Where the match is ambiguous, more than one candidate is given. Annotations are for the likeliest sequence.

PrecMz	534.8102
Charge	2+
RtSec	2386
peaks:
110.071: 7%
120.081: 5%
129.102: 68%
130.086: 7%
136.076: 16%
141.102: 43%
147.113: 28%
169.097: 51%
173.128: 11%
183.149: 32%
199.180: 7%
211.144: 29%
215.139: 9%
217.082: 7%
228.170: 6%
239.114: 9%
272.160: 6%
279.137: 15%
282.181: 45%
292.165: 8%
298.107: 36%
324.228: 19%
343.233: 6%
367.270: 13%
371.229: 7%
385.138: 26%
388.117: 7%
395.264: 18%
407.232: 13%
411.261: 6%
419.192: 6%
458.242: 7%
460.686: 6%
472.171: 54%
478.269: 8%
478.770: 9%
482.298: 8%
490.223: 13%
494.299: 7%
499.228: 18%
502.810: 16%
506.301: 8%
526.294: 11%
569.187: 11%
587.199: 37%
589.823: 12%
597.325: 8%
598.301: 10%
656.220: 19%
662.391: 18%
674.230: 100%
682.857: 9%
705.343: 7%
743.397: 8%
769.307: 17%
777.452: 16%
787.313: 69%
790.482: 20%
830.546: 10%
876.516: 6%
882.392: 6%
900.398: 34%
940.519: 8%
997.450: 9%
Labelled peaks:
279.137	y2
407.232	y3
506.301	y4
777.452	y7
940.519	y8
292.165	b2
662.391	b6
790.482	b7
215.139	y2-CH4SO
343.233	y3-CH4SO
876.516	y8-CH4SO
502.810	precursor-CH4SO++
526.294	precursor-NH3++
136.076	Y immonium
Peptide: KYTAVVKM[Oxidation]I (probable)
Mods: oxidation on M8 | Calculated monoisotopic mass: 1067.6049 Da | Explained intensity: 15% | Backbone bonds with an ion: 5 of 8 | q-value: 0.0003 | Protein: DNA/RNA-binding protein KIN17 (KIN, O60870) | Protein positions: 311-319 | Protein's organism: Homo sapiens | Order not shown by the fragments: T3-V5, M8-I9

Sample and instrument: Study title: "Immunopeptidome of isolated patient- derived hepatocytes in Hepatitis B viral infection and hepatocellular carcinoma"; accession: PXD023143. Sample: Homo sapiens. Conditions of this sample: extract: HLA-I bound peptides (immunoprecipitation). No protease was used to prepare these peptides. Instrument: Orbitrap Fusion Lumos (fragmentation by HCD).